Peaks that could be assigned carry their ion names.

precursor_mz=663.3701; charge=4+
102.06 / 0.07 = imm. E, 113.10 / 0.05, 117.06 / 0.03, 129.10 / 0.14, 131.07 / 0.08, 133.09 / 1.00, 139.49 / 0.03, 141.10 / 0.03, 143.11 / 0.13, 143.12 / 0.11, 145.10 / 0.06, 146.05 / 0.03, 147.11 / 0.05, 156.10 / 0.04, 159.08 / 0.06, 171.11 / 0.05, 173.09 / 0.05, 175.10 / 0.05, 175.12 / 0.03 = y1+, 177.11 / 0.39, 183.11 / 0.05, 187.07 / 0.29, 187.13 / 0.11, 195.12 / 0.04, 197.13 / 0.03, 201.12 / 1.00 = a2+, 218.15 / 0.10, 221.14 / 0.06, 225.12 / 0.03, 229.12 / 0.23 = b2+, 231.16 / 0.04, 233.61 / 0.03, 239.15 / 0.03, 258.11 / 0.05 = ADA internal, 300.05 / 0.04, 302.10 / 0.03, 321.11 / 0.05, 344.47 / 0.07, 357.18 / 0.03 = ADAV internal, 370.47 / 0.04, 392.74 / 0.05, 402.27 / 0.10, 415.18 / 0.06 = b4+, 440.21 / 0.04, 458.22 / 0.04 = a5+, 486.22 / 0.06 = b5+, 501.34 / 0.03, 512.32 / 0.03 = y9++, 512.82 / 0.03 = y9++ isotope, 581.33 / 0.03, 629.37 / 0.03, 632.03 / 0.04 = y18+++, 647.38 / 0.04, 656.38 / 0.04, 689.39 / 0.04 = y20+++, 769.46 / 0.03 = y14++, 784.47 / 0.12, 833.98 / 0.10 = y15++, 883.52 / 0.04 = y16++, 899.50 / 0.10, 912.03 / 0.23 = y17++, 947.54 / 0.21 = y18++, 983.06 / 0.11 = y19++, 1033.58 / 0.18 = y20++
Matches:
#1 DIADAVTAAGVEVAKSEVRLPNGVLR - fairly confident, 90%
Monoisotopic mass: 2649.4450 Da
Mass error: +2.4 ppm
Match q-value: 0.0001
Order taken from the database: D1-I2, A3-D4, V13-E17, V18-L25
Probable second peptide in the scan: QLGEDPWVAIAK (2+), giving 147.11 y1+; 218.15 y2+; 402.27 y4+; 501.34 y5+; 784.47 y7+; 899.50 y8+

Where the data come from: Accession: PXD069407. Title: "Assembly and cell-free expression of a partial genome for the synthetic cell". A multicistronic plasmid carrying several genes relevant to a synthetic cell, forming a partial minimal genome, was expressed in the recombinant PURE cell-free system. Sample details: material: cell-free expression reaction (PURE system); time: 16 h at 37 °C; extract: tryptic digest. The digestion used trypsin. Instrument used: Q Exactive.